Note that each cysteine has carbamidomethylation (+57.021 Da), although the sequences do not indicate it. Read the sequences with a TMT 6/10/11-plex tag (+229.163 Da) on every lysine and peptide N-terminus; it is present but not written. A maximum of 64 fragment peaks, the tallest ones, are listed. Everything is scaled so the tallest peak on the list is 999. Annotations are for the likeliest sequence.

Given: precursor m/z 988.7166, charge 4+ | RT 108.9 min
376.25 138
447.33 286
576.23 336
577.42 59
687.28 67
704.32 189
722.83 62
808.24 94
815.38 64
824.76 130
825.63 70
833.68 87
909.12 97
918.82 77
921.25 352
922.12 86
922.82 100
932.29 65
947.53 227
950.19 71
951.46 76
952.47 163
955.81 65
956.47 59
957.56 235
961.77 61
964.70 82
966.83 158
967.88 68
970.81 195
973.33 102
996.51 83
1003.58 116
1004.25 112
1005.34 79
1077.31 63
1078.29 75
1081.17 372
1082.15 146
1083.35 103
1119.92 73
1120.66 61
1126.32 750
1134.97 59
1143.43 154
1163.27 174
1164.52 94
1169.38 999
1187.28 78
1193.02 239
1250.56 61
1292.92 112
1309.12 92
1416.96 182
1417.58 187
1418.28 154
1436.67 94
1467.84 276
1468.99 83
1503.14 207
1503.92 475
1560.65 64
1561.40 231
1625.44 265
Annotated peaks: 376.25 -> y1 +K; 447.33 -> y2 +A; 576.23 -> y3 +E; 704.32 -> y4 +Q; 947.53 -> y6 +DQ; 973.33 -> y15++; 1143.43 -> y18++ +LQV; 1250.56 -> y20++ +TI; 1436.67 -> y23++ +PNC; 808.24 -> b5; 921.25 -> b6 +I; 1081.17 -> b7 +C; 1004.25 -> b15++; 1309.12 -> b20++; 1417.58 -> b22++ +SE; 1467.84 -> b23++ +T; 1503.14 -> b24++ +A; 1560.65 -> b25++ +D; 687.28 -> y4-NH3; 815.38 -> y5-NH3; 577.42 -> y3 iso1; 922.12 -> b6 iso1; 1082.15 -> b7 iso1
ID: NGEDYICPNCTILQVQDETHSETADQQEAK, 0.99
Mods: only the fixed ones; Chemical formula: C158[13C]8H261N43[15N]2O62S2; Calculated mass: 3950.8304 Da; Precursor mass error: +1.7 ppm; Bonds covered: 15 of 29; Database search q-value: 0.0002; Order taken from the database: N1-Y5, P8-C10, T11-I12, L13-V15, Q16-H20, S21-E22

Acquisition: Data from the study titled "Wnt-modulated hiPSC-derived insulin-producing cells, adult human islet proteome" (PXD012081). Taxonomy: Homo sapiens. Sample conditions: run type: fraction series; material: hiPSC-derived pancreatic endocrine cells and adult pancreatic islets (mixed in TMT pool); extract: basic pH reversed-phase peptide fraction. The sample was digested using trypsin. Instrument used: Orbitrap Fusion. Fragmentation used: CID. Fragment masses are of low resolution, good to about 0.5 m/z.